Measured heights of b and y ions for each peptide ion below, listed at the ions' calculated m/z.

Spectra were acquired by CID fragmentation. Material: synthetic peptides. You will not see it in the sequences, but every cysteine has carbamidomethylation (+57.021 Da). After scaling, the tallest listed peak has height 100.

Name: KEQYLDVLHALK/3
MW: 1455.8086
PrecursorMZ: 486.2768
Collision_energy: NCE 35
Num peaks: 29
147.113 6 y1
234.650 17 y4++
258.145 4 b2
260.197 7 y2
291.192 16 y5++
331.234 27 y3
340.726 86 y6++
386.203 6 b3
389.193 8 b6++
398.240 21 y7++
438.727 4 b7++
454.782 7 y8++
468.293 86 y4
536.313 12 y9++
549.267 45 b4
563.798 21 b9++
581.377 85 y5
599.317 54 b10++
600.343 18 y10++
655.859 100 b11++
662.351 13 b5
664.864 48 y11++
680.445 27 y6
777.378 76 b6
795.472 53 y7
876.446 30 b7
908.556 6 y8
989.530 9 b8
1071.620 5 y9

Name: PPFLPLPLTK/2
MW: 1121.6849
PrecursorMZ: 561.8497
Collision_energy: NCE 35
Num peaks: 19
195.113 3 b2
248.160 14 y2
334.721 5 y6++
342.181 10 b3
361.245 2 y3
391.263 4 y7++
455.265 35 b4
458.297 28 y4
513.323 90 y9++
552.318 38 b5
571.381 2 y5
665.402 36 b6
668.434 100 y6
762.455 2 b7
781.518 31 y7
875.539 77 b8
928.587 24 y8
976.587 22 b9
1025.639 23 y9

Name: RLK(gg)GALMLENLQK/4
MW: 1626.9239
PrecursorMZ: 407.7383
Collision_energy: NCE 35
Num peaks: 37
135.600 2 b2++
147.113 10 y1
171.448 2 b3+++
194.631 2 y3++
214.134 1 b5+++
251.653 9 y4++
256.669 7 b3++
270.192 8 b2
275.171 10 y2
285.180 2 b4++
295.509 16 b7+++
316.174 9 y5++
320.698 8 b5++
333.204 33 b8+++
372.716 25 y6++
376.218 50 b9+++
377.240 62 b6++
388.255 50 y3
414.233 4 b10+++
438.236 8 y7++
442.760 100 b7++
451.927 19 b11+++
491.282 7 y12+++
494.778 12 y8++
499.302 53 b8++
502.298 44 y4
512.330 4 b3
530.297 3 y9++
558.808 3 y10++
563.824 17 b9++
569.352 3 b4
620.845 28 b10++
631.341 35 y5
640.389 2 b5
677.387 9 b11++
744.425 12 y6
753.473 2 b6

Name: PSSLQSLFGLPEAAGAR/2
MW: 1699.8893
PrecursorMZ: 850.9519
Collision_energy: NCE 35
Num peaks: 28
272.124 1 b3
303.178 2 y3
374.215 2 y4
385.208 3 b4
445.252 6 y5
494.764 3 y10++
513.267 16 b5
574.294 2 y6
600.299 4 b6
658.852 2 y13++
671.347 100 y7
713.383 9 b7
715.394 3 y14++
758.910 4 y15++
784.431 17 y8
841.453 72 y9
860.451 5 b8
917.473 5 b9
988.521 72 y10
1030.557 25 b10
1101.605 18 y11
1188.637 31 y12
1256.652 3 b12
1316.696 11 y13
1327.689 2 b13
1398.726 3 b14
1429.780 2 y14
1526.785 2 b16

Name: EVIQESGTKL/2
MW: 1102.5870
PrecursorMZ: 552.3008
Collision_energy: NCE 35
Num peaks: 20
229.118 23 b2
260.197 45 y2
342.202 17 b3
361.245 9 y3
381.703 23 y7++
418.266 35 y4
438.245 84 y8++
470.261 14 b4
486.753 48 b9++
487.779 22 y9++
505.298 64 y5
599.304 21 b5
634.341 83 y6
686.336 13 b6
743.357 4 b7
762.399 100 y7
844.405 47 b8
875.483 56 y8
972.500 22 b9
974.552 4 y9

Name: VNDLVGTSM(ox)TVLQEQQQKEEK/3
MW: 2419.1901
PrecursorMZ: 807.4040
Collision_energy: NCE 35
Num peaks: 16
329.146 7 b3
442.230 10 b4
523.759 1 y8++
541.298 10 b5
598.320 1 b6
744.389 2 y12++
786.399 3 b8
789.410 2 y6
817.906 1 y13++
861.422 9 y14++
911.946 9 y15++
940.457 100 y16++
989.991 43 y17++
1046.511 11 y8
1104.047 17 y19++
1161.068 2 y20++